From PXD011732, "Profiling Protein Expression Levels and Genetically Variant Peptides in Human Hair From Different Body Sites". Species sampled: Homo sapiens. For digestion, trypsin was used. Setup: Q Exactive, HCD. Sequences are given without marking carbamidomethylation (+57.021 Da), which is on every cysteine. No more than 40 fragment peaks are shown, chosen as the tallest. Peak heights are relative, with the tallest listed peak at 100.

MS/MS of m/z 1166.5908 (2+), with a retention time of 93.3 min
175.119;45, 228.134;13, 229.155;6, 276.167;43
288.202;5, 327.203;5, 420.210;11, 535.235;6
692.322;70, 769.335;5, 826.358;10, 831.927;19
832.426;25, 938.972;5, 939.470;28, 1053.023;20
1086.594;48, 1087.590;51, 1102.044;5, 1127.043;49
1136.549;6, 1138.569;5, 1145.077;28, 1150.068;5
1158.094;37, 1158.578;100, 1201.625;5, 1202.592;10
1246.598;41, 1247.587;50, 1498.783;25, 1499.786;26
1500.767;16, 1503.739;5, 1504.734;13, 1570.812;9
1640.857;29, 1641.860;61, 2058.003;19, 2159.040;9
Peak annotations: y1 +R = 175.119, y2 +T = 276.167, y9 = 1086.594, y10 +D = 1201.625, y13 +PTV = 1498.783, y15 +AA = 1640.857, y17 2+ +VD(+21.98) = 938.972, y19 2+ +VE = 1053.023, b2 +LN = 228.134, b3 +V = 327.203, b6 +EVD(+21.98) = 692.322, b12 = 1246.598, y9 isotope = 1087.590, y13 isotope = 1499.786
Peptide call: LNVEVDAAPTVDLNQVLNETR with a sodium ion in place of a proton (+21.982 Da) (unlocalised)
Estimated probability: 40%